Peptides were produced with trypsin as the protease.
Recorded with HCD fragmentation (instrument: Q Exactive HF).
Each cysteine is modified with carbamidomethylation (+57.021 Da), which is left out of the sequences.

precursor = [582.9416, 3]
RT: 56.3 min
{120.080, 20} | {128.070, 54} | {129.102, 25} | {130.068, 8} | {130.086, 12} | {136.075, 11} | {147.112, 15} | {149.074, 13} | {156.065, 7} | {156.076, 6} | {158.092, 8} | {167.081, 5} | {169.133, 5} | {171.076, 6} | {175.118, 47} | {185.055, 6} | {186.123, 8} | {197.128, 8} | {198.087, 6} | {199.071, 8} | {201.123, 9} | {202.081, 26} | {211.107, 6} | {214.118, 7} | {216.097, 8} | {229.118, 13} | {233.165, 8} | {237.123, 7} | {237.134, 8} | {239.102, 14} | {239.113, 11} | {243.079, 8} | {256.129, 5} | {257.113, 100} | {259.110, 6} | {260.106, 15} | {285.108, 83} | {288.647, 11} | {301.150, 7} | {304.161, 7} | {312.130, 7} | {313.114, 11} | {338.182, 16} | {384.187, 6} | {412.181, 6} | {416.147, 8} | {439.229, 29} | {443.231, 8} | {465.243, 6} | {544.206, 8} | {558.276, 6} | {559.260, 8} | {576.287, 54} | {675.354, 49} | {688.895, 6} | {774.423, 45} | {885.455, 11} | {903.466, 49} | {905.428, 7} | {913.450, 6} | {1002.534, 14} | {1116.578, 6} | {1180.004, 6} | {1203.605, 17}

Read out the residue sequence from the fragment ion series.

A neutral mass of 1745.803 Da follows from the precursor at m/z 582.9416 with charge 3+.

We read the y series from the C-terminus, starting from water plus a proton (19.018):
y1 175.118: +156.100 = R
y2 338.182: +163.064 = Y
y3 439.229: +101.047 = T
y4 576.287: +137.058 = H
y5 675.354: +99.067 = V
y6 774.423: +99.069 = V
y7 903.466: +129.043 = E
y8 1002.534: +99.068 = V
y9 1116.578: +114.044 = N
y10 1203.605: +87.027 = S
Delta mass, final y ion to intact peptide (MH+): 543.21 = a gap, not read here

b series | from N-terminus | start H+ (1.007):
b1 156.065: +155.058 = E with the terminal +26.02
b2 285.108: +129.043 = E
b3 416.147: +131.039 = M
b4 544.206: +128.059 = Q

matched_peptide = (+26.02)-EEMQSNVEVVHTYR; calculated_mass = 1745.804 Da.

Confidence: probable
Identified fragments: a1 = 128.07, Imm-Y = 136.08, b1 = 156.07, y1-NH3 = 158.09, y1 = 175.12, int. NV-CO = 186.12, int. QS-H2O = 198.09, int. VE-CO = 201.12, int. SN = 202.08, int. VE-H2O = 211.11, int. NV = 214.12, int. QS = 216.10, int. VE = 229.12, int. VH = 237.13, int. HT = 239.11, a2 = 257.11, int. MQ = 260.11, b2 = 285.11, y4^2 = 288.65, int. SNV = 301.15, y2 = 338.18, b3 = 416.15, y3 = 439.23, y7-H2O^2 = 443.23, int. EVVH = 465.24, b4 = 544.21, y4-H2O = 558.28, y4-NH3 = 559.26, y4 = 576.29, y5 = 675.35, y6 = 774.42, y7-H2O = 885.46, y7 = 903.47, y8 = 1002.53, y9 = 1116.58, y10 = 1203.61